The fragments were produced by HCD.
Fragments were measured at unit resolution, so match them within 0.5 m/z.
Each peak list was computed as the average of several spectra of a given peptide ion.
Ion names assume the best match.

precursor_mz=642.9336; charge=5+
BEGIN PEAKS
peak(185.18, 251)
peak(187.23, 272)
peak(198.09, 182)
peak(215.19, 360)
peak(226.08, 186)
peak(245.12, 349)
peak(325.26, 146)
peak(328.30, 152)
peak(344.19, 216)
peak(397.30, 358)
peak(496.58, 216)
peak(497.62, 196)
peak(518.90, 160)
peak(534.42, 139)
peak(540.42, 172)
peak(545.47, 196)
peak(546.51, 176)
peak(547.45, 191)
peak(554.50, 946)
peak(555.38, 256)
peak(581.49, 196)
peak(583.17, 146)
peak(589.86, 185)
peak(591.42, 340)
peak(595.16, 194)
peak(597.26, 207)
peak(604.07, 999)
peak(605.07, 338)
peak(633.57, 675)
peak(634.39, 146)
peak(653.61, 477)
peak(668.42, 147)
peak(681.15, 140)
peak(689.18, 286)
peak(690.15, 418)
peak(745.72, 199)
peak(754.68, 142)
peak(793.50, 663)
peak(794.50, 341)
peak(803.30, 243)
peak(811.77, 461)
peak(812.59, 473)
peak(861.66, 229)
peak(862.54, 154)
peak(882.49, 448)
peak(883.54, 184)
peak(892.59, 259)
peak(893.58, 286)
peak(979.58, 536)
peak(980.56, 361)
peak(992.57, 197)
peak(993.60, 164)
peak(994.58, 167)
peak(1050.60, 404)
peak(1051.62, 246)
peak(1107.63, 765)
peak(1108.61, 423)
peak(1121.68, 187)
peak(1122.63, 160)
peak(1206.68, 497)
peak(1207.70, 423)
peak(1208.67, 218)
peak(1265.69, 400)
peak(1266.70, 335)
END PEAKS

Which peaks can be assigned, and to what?
  187.23 a_2
  215.19 b_2
  397.30 y_3
  518.90 b_11++
  534.42 y_4
  554.50 b_12++
  591.42 y_5
  604.07 b_13++
  633.57 y_13++
  653.61 b_14++
  689.18 b_15++
  690.15 y_14++
  745.72 b_16++
  754.68 y_15++
  793.50 y_7
  794.50 y_7 isotope
  811.77 y_16++
  861.66 y_17++
  882.49 b_9
  883.54 b_9 isotope
  892.59 y_8
  979.58 y_9 or b_10
  1050.60 y_10
  1051.62 y_10 isotope
  1107.63 b_12
  1108.61 b_12 isotope
  1121.68 y_11
  1122.63 y_11 isotope
  1206.68 b_13
  1207.70 b_13 isotope
  1208.67 y_12
  1265.69 y_13
  1266.70 y_13 isotope

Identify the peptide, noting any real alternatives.
  LTSGSDHIAPGAVVALVDEIGSAASVSDGHHLK (99%)